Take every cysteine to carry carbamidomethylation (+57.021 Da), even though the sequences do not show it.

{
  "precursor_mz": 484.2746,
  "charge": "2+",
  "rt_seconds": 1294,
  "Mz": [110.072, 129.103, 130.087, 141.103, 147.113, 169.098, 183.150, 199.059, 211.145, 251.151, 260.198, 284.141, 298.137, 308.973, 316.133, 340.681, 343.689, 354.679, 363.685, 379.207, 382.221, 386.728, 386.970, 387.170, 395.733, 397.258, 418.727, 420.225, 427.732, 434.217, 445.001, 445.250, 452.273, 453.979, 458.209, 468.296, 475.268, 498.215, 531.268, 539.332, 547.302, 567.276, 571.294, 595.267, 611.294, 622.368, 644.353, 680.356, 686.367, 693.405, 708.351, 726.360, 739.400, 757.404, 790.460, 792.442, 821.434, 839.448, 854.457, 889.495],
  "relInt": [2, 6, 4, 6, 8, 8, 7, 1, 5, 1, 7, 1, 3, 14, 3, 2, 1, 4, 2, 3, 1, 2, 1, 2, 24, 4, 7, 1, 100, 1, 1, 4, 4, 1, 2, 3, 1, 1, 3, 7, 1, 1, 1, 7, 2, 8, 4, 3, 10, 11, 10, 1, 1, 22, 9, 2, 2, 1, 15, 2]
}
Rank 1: IPAM[Oxidation]AAHLK (confident, 99%)
Formula: C43H74N12O11S; Calculated mass: 966.5321 Da; Backbone bonds with an ion: 8 of 8; Taxon: Homo sapiens
Interpreted peaks: 147.113 (y1+); 260.198 (y2+); 397.258 (y3+); 468.296 (y4+); 539.332 (y5+); 686.367 (y6+); 343.689 (y6++); 757.404 (y7+); 379.207 (y7++); 854.457 (y8+); 427.732 (y8++); 211.145 (b2+); 571.294 (b6+); 708.351 (b7+); 354.679 (b7++); 821.434 (b8+); 129.103 (y1-H2O+); 130.087 (y1-NH3+); 622.368 (y6-CH4SO+); 693.405 (y7-CH4SO+); 790.460 (y8-CH4SO+); 395.733 (y8-CH4SO++); 644.353 (b7-CH4SO+); 183.150 (a2+); 680.356 (a7+); 452.273 (parent-CH4SO++); 475.268 (parent-H2O++); 141.103 (internal PA-CO); 169.098 (internal PA); 251.151 (internal HL); 316.133 (internal PAM[Oxidation]); 387.170 (internal PAM[Oxidation]A); 458.209 (internal PAM[Oxidation]AA); 595.267 (internal PAM[Oxidation]AAH); 110.072 (immonium H)

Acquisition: Sample organism: Homo sapiens. Protein digestion was performed with trypsin. Note that fragmentation was by HCD.